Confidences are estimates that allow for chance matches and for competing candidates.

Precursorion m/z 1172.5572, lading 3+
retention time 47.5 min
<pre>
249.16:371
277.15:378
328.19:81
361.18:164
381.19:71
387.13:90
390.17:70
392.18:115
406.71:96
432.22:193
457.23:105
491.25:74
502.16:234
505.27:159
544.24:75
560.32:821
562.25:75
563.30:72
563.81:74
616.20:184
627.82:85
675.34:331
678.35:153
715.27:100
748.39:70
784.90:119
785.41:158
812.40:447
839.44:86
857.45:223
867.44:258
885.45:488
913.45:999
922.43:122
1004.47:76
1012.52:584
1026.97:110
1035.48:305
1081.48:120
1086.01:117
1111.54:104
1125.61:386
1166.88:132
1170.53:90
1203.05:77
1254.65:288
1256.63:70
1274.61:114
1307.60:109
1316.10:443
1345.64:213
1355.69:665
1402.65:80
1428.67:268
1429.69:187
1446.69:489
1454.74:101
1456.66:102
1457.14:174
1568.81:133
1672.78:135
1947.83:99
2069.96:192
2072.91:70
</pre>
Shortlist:
* LYLDVGSHPEYATPEC(cam)DNVTELVTHDKAGER (99%)
Modified residues: carbamidomethylation on C16
Formula: C151H231N41O54S
Monoisotopic mass: 3514.6311 Da
Share of listed intensity explained: 92%
Backbone bonds with an ion: 22 of 30
Protein: Pup--protein ligase (pafA, A0ABY6I4L8)
Protein positions: 54-84
Neutral mass: 3514.650 Da
Order taken from the database: L1-Y2, L3-D4, G6-S7, P9-E10, P14-E15, C16-D17, G29-R31
Ions assigned: 361.18 -> y3 | 432.22 -> y4 | 560.32 -> y5 | 675.34 -> y6 | 812.40 -> y7 | 406.71 -> y7^2 | 913.45 -> y8 | 457.23 -> y8^2 | 1012.52 -> y9 | 1125.61 -> y10 | 563.30 -> y10^2 | 1254.65 -> y11 | 627.82 -> y11^2 | 1355.69 -> y12 | 678.35 -> y12^2 | 1454.74 -> y13 | 1568.81 -> y14 | 784.90 -> y14^2 | 922.43 -> y16^2 | 2069.96 -> y18 | 1035.48 -> y18^2 | 1086.01 -> y19^2 | 1203.05 -> y21^2 | 1316.10 -> y23^2 | 1456.66 -> y26^2 | 277.15 -> b2 | 505.27 -> b4 | 748.39 -> b7 | 885.45 -> b8 | 1111.54 -> b10 | 1274.61 -> b11 | 1345.64 -> b12 | 1446.69 -> b13 | 1672.78 -> b15 | 1947.83 -> b17 | 1026.97 -> y18-17^2 | 1307.60 -> y23-17^2 | 867.44 -> b8-18 | 1428.67 -> b13-18 | 249.16 -> a2 | 857.45 -> a8 | 1166.88 -> prec-17^3 | 328.19 -> int LDV | 381.19 -> int HDK | 387.13 -> int PEC(cam) | 390.17 -> int PEY | 392.18 -> int YLD | 491.25 -> int YLDV | 502.16 -> int PEC(cam)D | 562.25 -> int PEYAT | 616.20 -> int PEC(cam)DN | 715.27 -> int PEC(cam)DNV | 785.41 -> y14^2 iso1

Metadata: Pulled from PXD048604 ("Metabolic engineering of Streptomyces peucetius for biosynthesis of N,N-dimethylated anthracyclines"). The biological source of the sample is Streptomyces peucetius subsp. caesius. Cleavage enzyme: trypsin. The instrument in this experiment was Q Exactive HF; ions were fragmented by HCD.